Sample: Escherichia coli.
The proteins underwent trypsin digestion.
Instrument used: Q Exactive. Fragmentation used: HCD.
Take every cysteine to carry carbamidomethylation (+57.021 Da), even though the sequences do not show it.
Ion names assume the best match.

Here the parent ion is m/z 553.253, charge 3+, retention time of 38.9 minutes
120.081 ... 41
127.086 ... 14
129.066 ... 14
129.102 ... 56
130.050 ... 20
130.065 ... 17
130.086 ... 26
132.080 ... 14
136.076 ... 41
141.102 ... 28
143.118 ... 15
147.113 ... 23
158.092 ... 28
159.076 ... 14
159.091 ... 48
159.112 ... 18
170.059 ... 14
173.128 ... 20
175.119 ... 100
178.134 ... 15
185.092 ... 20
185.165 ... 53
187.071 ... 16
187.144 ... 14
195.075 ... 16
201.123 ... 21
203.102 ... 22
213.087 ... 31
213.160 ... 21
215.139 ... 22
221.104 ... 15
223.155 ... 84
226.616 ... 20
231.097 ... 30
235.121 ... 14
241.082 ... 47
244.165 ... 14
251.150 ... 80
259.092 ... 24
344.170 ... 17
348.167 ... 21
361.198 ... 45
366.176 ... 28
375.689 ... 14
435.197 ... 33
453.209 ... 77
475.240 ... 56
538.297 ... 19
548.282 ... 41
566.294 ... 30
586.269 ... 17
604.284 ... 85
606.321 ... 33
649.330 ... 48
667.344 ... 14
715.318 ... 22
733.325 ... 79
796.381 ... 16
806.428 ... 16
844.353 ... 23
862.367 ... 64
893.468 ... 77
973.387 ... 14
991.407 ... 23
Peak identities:
y1: 175.119
y2: 361.198
y3: 475.240
y4: 604.284
y5: 733.325
y6: 862.367
y7: 991.407
b2: 251.150
b3: 366.176
b4: 453.209
b5: 566.294
b6: 667.344
b7: 796.381
y1-17: 158.092
y2-17: 344.170
y4-18: 586.269
y5-18: 715.318
y6-18: 844.353
b3-18: 348.167
b4-18: 435.197
b5-18: 548.282
b6-18: 649.330
a2: 223.155
a5: 538.297
int SL-28: 173.128
int LT-28: 187.144
int SL: 201.123
int TE-28: 203.102
int TE-18: 213.087
int LT: 215.139
int TE: 231.097
int EE-18: 241.082
int EE: 259.092
immonium W: 159.091
Assignment: HIDSLTEEEENWR
Posterior probability: 0.99
Modifications: none | Formula: C70H104N20O27 | Calculated monoisotopic mass: 1656.7380 Da | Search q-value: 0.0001 | Observed mass: 1656.737 Da | Order taken from the database: H1-I2